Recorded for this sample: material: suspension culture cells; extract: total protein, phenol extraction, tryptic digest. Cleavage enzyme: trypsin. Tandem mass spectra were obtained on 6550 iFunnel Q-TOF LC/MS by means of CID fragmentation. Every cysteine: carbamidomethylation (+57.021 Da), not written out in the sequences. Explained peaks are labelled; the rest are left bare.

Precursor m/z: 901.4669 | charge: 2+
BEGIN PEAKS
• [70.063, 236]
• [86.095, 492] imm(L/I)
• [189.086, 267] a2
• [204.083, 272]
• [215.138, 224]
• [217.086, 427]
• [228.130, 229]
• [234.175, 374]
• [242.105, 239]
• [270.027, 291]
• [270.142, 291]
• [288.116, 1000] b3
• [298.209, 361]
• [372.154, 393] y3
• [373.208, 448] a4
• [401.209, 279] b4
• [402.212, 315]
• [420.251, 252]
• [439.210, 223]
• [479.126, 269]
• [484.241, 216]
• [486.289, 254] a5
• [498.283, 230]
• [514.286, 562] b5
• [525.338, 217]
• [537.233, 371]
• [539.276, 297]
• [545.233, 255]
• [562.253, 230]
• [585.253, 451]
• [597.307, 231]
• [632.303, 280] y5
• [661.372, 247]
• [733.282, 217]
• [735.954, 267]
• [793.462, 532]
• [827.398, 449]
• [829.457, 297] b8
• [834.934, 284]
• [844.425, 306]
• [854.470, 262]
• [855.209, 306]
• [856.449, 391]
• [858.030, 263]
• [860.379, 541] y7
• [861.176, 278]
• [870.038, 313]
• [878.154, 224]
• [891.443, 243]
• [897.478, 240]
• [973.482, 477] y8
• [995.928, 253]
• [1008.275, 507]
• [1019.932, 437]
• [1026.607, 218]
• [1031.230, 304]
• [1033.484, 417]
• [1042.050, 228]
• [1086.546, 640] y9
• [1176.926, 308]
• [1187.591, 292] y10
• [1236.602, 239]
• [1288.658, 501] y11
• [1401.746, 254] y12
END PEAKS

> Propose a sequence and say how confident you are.
TDALLTTLLNNFIHES
Certainty: 0.99
Competing matches: n/a

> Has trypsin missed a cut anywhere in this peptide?
No, none.

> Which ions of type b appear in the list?
b3, b4, b5 and b8.

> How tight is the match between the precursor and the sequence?
The expected m/z is 901.4702, making the error -3.6 ppm.